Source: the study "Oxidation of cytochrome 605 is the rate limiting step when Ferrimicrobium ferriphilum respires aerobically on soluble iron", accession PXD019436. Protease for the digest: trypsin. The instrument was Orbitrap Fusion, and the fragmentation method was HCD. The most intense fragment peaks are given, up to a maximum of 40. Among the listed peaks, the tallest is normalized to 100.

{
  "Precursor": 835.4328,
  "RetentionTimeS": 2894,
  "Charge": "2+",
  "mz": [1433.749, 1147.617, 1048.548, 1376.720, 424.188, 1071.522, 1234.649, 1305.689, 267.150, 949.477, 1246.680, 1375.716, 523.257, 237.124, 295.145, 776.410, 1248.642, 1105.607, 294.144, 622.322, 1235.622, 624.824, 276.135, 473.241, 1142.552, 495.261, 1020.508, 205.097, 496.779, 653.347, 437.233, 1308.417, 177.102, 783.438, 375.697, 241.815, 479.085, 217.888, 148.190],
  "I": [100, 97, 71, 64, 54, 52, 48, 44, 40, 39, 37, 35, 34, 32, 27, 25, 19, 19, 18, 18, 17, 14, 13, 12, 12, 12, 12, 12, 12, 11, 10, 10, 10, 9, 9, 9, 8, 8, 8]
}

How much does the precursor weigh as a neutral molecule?
That works out to 1668.851 Da: (m/z − 1.00728) × 2.

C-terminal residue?
Alanine, i.e. A.

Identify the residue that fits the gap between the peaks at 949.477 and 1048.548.
Measured gap 99.071 versus residue mass 99.068: a match to valine (V).

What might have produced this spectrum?
FFEVVVDRLEAAGFA
Probability correct: 99%

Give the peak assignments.
1433.749: b13
1147.617: y11
1048.548: y10
1376.720: b12
424.188: b3
1234.649: b10
1305.689: b11
267.150: a2
949.477: y9
1246.680: y12
1375.716: y13
523.257: b4
237.124: y2
295.145: b2
1105.607: b9
294.144: y3
622.322: b5
276.135: y3-H2O
495.261: a4
205.097: int. GF
653.347: b11^2
177.102: int. GF-CO

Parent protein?
Glucose-6-phosphate 1-dehydrogenase (zwf1, A0A0D8FXE6), residues 113 to 127.

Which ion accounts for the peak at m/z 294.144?
The peak at m/z 294.144 belongs to y3, i.e. the last 3 residues (GFA), charge 1+.

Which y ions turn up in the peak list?
y2, y3, y9, y10, y11, y12 and y13.

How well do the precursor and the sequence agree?
Calc. m/z 835.4329, error -0.1 ppm.